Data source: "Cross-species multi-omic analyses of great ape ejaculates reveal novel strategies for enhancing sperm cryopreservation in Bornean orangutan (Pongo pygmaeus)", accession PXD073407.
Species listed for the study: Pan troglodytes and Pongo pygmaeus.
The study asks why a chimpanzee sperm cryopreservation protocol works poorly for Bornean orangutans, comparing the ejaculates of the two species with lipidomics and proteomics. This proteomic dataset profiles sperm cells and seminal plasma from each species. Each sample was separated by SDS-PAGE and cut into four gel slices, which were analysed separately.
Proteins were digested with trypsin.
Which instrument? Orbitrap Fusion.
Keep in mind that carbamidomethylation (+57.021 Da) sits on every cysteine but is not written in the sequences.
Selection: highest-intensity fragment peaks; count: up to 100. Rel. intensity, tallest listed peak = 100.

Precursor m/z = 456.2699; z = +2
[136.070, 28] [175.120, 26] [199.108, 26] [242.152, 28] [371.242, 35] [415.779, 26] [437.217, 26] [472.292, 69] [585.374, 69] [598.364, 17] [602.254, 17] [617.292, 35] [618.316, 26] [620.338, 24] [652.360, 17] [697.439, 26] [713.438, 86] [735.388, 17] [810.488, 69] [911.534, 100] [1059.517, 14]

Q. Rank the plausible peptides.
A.
1. TPQLTPVR: near certain

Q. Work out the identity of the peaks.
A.
m/z 175.120: y1
m/z 371.242: y3
m/z 472.292: y4
m/z 585.374: y5
m/z 713.438: y6
m/z 810.488: y7
m/z 199.108: b2
m/z 620.338: b6-H2O
m/z 911.534: precursor
m/z 242.152: internal QL

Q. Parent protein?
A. SPATA31A1 isoform 1 (CK820_G0054372, A0A2J8IPK3, Pan troglodytes), residues 1144 to 1151; the same sequence is also encoded elsewhere (other genes: 4).